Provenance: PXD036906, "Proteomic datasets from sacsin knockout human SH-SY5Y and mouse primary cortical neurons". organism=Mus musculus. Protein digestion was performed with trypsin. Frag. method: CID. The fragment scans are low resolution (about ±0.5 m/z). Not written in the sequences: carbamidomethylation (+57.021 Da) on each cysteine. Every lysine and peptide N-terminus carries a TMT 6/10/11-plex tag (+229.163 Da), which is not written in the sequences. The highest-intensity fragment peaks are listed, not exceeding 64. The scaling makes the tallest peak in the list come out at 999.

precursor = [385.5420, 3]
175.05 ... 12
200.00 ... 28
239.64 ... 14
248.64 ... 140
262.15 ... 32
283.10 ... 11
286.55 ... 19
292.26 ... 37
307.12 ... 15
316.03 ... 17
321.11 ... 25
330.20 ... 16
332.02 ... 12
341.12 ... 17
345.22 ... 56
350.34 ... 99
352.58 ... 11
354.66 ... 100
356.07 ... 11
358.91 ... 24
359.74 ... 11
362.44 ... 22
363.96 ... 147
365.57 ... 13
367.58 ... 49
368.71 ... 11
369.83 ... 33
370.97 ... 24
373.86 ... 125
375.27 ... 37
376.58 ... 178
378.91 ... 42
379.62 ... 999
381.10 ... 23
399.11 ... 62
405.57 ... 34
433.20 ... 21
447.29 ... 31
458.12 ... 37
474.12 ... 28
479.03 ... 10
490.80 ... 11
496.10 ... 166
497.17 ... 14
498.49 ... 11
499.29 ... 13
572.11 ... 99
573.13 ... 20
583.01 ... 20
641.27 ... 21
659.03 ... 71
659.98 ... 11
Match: DLNSPHSR (confident)
Mods: only the fixed ones
Molecular formula: C45[13C]4H80N15[15N]O16
Intensity explained: 57%
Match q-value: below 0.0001
Protein match: Phosphatidylinositol 4,5-bisphosphate 3-kinase catalytic subunit alpha isoform (Pik3ca, P42337)
Protein positions: 155-162
Species: Mus musculus
Precursor neutral mass: 1153.604 Da
Ion assignments:
379.62 → parent-H2O+++
496.10 → y4+
248.64 → y4++
572.11 → b3+
399.11 → y3+
345.22 → b1+
292.26 → y5++
458.12 → b2+
405.57 → y7++
262.15 → y2+
447.29 → b6++
381.10 → y3-H2O+
573.13 → b3+ 13C
497.17 → y4+ 13C